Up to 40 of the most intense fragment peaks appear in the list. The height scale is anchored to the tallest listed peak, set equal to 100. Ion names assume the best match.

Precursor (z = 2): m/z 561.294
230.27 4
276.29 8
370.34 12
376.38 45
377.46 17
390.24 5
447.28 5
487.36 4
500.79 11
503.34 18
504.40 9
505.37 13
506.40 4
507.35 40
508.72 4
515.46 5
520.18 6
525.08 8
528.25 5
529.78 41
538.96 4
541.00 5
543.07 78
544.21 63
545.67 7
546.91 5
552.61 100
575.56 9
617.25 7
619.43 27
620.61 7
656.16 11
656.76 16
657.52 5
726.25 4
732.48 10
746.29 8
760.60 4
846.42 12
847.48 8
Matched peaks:
y1 +K(+229.16)	376.38
y2 +E	505.37
y3 +N	619.43
y4 +L	732.48
y5 +N	846.42
b2 +M(+15.99)Q	276.29
b3 +N	390.24
b4 +L	503.34
b5 +N	617.25
b6 +E	746.29
y2-H2O	487.36
precursor-H2O²⁺	552.61
y2+i	506.40
y3+i	620.61
y5+i	847.48
Rank 1: M(+15.99)QNLNEK(+229.16) (99%)
Explained intensity: 42%
Protein match: Inhibitor of nuclear factor kappa-B kinase-interacting protein (Ikbip, Q9DBZ1)
Order not fixed by the main ion series: M1-Q2

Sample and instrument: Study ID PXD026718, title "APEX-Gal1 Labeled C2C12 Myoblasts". Sample source (organism): Mus musculus. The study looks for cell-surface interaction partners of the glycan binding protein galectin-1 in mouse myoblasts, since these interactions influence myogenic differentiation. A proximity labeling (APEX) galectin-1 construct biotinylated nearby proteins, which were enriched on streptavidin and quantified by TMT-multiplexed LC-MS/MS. Recorded for this sample: strain: C2C12; material: myoblast cells; treatment: APEX-galectin-1 proximity labeling; extract: streptavidin enrichment of biotinylated proteins. Protein digestion was performed with trypsin. Fragmentation by CID; spectra measured on Orbitrap Fusion. Expect fragment mass errors of up to 0.5 m/z.